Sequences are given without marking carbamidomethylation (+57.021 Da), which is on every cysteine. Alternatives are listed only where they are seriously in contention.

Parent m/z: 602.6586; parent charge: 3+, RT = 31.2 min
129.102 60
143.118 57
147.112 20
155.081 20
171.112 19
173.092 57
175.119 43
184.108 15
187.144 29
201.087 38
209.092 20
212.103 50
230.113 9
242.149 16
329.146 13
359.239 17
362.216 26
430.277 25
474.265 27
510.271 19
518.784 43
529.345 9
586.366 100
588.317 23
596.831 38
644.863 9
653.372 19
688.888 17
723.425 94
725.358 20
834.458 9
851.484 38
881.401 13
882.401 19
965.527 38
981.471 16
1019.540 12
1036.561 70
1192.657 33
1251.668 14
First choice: AEQTALGVANQHGVAALR
Estimated probability: 99%
Lower-ranked matches: -
Modifications: none
Formula: C76H128N26O25
Monoisotopic mass: 1804.9544 Da
Precursor mass error: -0.2 ppm
Matched intensity: 78%
Bonds covered: 14 of 17
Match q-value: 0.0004
Observed mass: 1804.954 Da
Residues the ladder does not order: A1-E2, G7-V8, A16-L17
Peaks accounted for: int. LG-28 at 143.118, int. LG at 171.112, a2 at 173.092, y1 at 175.119, b2 at 201.087, int. QT-18 at 212.103, int. QT at 230.113, int. ALG at 242.149, b3 at 329.146, y3 at 359.239, y7(2+) at 362.216, y4 at 430.277, y10-17(2+) at 510.271, y10(2+) at 518.784, y5 at 529.345, y6 at 586.366, y12-17(2+) at 588.317, y12(2+) at 596.831, y13-17(2+) at 644.863, y13(2+) at 653.372, y14(2+) at 688.888, y7 at 723.425, y8-17 at 834.458, y8 at 851.484, y9 at 965.527, y10-17 at 1019.540, y10 at 1036.561, y12 at 1192.657

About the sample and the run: Peptides were produced with trypsin as the protease. Spectrometer: Orbitrap Fusion.